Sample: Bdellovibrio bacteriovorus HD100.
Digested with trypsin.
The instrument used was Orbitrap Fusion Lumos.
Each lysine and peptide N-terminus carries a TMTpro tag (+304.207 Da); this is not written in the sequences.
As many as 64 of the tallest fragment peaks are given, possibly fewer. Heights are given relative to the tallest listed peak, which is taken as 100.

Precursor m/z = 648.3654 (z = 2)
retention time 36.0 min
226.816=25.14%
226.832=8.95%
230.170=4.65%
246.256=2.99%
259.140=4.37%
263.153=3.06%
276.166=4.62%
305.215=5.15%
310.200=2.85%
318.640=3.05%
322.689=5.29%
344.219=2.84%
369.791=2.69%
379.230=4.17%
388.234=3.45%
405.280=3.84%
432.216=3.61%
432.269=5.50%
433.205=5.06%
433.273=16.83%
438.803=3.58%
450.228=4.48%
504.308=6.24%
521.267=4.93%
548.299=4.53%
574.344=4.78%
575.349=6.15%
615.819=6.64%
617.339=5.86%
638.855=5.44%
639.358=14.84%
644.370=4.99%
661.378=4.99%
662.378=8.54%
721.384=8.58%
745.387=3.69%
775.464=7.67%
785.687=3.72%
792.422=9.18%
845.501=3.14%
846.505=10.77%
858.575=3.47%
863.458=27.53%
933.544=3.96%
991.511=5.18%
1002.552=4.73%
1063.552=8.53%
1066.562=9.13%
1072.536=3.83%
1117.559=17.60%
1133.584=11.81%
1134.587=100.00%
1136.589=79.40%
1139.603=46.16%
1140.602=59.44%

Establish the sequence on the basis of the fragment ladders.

Since the precursor at m/z 648.3654 has charge 2+, its neutral mass is 1294.716 Da.

From a start of water plus a proton (19.018), the y ions read from the C-terminal end:
y2 276.166: +257.148 = possibly R + T (order not shown)
y4 450.228: +174.062 = possibly A + C, or S + S (order not shown)
y5 521.267: +71.039 = A
y7 721.384: +200.117 = possibly L/I + S, or T + V (order not shown)
y8 792.422: +71.038 = A
y9 863.458: +71.036 = A
Difference between MH+ and the last y ion: 432.27 = Q with the terminal +304.21

b fragments, read from the N-terminus, starting with one proton (1.007):
b1 433.273: +432.266 = Q with the terminal +304.21
b2 504.308: +71.035 = A
b3 575.349: +71.041 = A
b4 662.378: +87.029 = S
b5 775.464: +113.086 = L/I
b6 846.505: +71.041 = A
b7 933.544: +87.039 = S
Gap between the last b ion and the whole peptide (MH+, less water): 344.17 = a stretch of undetermined residues

Joining the ladders at b 933.544 and y 276.166: 87.02 = S

The steps fix QAASLASS{257.148}, where a mass stands for residues that they leave open. Any L could be I.

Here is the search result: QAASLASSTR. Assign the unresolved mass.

257.148 Da is TR, whose residues add up to 257.149.
Whole peptide: calculated 1294.717 Da, measured 1294.716.

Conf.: confident, 99%
Explained peaks:
- y2-NH3, 259.140
- y2, 276.166
- intact tag, 305.215
- a1, 405.280
- y4-H2O, 432.216
- y4-NH3, 433.205
- b1, 433.273
- y4, 450.228
- b2, 504.308
- y5, 521.267
- b3, 575.349
- precursor-H2O^2, 639.358
- b4-H2O, 644.370
- b4, 662.378
- y7, 721.384
- b5, 775.464
- y8, 792.422
- b6, 846.505
- y9, 863.458
- b7, 933.544
- b8-H2O, 1002.552